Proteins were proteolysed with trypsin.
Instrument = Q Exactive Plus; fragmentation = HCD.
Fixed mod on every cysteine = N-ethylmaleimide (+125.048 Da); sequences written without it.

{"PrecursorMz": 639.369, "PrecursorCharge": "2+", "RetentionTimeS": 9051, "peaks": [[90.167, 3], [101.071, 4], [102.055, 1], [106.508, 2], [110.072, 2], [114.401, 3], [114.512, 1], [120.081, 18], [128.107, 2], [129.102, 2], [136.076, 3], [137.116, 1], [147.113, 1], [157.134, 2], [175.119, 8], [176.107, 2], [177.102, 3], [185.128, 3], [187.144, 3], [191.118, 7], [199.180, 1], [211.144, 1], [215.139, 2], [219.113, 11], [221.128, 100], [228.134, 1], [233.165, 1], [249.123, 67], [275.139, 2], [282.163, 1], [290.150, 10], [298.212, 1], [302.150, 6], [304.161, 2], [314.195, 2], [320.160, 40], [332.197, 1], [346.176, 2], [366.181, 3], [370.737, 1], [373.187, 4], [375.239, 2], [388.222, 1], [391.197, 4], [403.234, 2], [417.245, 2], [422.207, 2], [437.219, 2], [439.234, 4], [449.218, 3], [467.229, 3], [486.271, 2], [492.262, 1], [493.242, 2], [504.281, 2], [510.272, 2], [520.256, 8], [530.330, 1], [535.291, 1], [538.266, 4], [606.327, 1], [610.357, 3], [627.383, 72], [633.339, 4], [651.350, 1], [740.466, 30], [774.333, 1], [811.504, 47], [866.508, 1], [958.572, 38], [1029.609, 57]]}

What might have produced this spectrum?
#1 TFAFALPILER [firm]

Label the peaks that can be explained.
  221.128 a2
  627.383 y5
  249.123 b2
  1029.609 y9
  811.504 y7
  320.160 b3
  958.572 y8
  740.466 y6
  120.081 Imm-F
  219.113 int(FA)
  290.150 int(AFA)
  175.119 y1
  520.256 b5-18
  191.118 int(FA-28)
  302.150 b3-18
  538.266 b5
  439.234 a4
  633.339 b6-18
  467.229 b4
  366.181 int(FAF)
  449.218 b4-18
  185.128 int(AL)
  610.357 y5-17
  314.195 y5^2+
  510.272 a5
  437.219 int(FAFA)
  304.161 y2
  403.234 int(AFAL)
  417.245 y3
  157.134 int(AL-28)
  370.737 y6^2+
  651.350 b6
  102.055 Imm-E
  530.330 y4
  211.144 int(LP)
  332.197 int(FAL)

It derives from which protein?
Probable ATP-dependent RNA helicase Dbp45A (Dbp45A, Q07886), residues 58 to 68.